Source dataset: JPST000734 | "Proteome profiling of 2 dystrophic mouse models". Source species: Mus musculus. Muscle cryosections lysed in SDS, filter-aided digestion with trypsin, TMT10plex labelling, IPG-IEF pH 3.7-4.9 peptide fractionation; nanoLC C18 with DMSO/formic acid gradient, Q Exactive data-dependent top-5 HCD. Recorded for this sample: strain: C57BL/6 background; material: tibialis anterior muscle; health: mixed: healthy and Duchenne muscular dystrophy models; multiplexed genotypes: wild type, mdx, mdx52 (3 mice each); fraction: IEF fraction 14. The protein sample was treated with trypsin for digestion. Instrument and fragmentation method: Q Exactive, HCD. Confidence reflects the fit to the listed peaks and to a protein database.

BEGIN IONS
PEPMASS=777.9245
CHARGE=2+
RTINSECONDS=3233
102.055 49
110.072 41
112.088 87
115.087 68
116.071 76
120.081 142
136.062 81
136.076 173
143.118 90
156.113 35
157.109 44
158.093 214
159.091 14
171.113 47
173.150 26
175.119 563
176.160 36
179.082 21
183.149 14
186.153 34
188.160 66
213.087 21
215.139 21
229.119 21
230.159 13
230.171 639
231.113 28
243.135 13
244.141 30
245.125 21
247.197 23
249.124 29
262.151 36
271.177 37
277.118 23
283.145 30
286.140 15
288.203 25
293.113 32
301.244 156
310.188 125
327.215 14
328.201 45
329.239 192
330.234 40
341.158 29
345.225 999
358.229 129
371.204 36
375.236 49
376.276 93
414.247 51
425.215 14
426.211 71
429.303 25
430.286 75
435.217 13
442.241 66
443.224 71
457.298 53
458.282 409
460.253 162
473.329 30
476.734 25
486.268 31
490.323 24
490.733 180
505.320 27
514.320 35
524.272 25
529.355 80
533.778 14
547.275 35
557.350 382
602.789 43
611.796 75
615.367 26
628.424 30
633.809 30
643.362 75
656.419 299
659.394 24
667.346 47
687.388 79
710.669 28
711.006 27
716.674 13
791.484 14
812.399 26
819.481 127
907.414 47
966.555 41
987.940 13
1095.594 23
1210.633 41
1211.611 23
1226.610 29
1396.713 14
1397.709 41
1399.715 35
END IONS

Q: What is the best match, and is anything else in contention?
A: {"[+229.1629]-VEVVYFEN[+0.9840]GLR": "99%"}

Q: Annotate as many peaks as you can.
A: 102.055 [imm E], 112.088 [imm R-NH3], 120.081 [imm F], 136.076 [imm Y], 143.118 [internal GL-CO], 157.109 [y1-H2O], 158.093 [y1-NH3], 171.113 [internal GL], 175.119 [y1], 229.119 [internal EV], 230.171 [tag ion], 249.124 [internal FE-CO], 271.177 [y2-NH3], 277.118 [internal FE], 286.140 [internal N[+0.9840]GL], 288.203 [y2], 301.244 [a1], 327.215 [y3-H2O], 328.201 [y3-NH3], 329.239 [b1], 345.225 [y3], 430.286 [a2], 442.241 [y4-H2O], 443.224 [y4-NH3], 458.282 [b2], 460.253 [y4], 529.355 [a3], 557.350 [b3], 628.424 [a4], 656.419 [b4], 791.484 [a5], 819.481 [b5], 966.555 [b6], 1095.594 [b7], 1226.610 [y10]

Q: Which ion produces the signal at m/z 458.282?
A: m/z: 458.282 | Ion: b2 | Description: the first 2 residues (VE), charge 1+

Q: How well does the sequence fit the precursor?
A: By calculation the m/z is 777.9219, which means an error of +3.3 ppm.

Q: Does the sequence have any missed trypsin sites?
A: Zero missed sites.